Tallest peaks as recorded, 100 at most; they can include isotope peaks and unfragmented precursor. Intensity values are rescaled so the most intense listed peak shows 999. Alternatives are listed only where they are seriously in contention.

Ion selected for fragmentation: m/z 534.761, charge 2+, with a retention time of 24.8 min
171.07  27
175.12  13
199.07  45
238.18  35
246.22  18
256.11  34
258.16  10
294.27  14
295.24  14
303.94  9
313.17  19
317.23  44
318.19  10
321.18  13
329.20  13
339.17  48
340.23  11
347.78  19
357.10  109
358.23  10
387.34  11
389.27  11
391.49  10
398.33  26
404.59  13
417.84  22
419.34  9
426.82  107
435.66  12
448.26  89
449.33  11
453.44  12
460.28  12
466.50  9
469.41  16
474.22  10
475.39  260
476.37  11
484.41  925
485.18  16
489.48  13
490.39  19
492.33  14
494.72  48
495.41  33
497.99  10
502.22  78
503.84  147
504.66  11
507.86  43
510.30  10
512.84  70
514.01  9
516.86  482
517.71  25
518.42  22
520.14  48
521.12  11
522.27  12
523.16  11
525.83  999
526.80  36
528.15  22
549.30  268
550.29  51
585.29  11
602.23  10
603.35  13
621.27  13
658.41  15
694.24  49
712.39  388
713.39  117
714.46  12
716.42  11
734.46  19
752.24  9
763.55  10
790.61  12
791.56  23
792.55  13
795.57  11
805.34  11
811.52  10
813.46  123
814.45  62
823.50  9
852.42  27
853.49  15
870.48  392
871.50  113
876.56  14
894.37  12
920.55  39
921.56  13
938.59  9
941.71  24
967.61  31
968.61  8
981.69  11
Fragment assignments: y3 at 317.23 | y4 at 448.26 | y5 at 549.30 | y6 at 712.39 | y7 at 813.46 | y8 at 870.48 | y9 at 967.61 | y9^2 at 484.41 | b2 at 199.07 | b3 at 256.11 | b4 at 357.10 | b5 at 520.14 | y8-H2O at 852.42 | y8-H2O^2 at 426.82 | y9-H2O^2 at 475.39 | b3-H2O at 238.18 | b4-H2O at 339.17 | b5-H2O at 502.22 | a2 at 171.07 | p-H2O^2 at 525.83 | b4 M+1 at 358.23 | y4 M+1 at 449.33 | b5 M+1 at 521.12 | y5 M+1 at 550.29 | y6 M+1 at 713.39 | y7 M+1 at 814.45 | y8-H2O M+1 at 853.49 | y8 M+1 at 871.50 | y9 M+1 at 968.61
Putative IDs:
- TPGTYTMAAR, 99%
Modified residues: none
Calculated mass: 1067.5070 Da
Backbone bonds with an ion: 7 of 9
Protein's organism: Butyrivibrio fibrisolvens
Order not fixed by the main ion series: A8-R10

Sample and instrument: Cell pellets sonicated, proteins separated by SDS-PAGE with in-gel digestion, or S-Trap plus basic pH reversed-phase fractionation for pairwise pellets; supernatants enriched with StrataClean beads then gel. C18 nanoLC, CID data-dependent MS/MS on LTQ Orbitrap, Velos Pro or Elite. Sample conditions: medium: YCFA medium. Protease for the digest: trypsin. The peptide ions were fragmented by CID. Fragment m/z values are accurate only to about 0.5.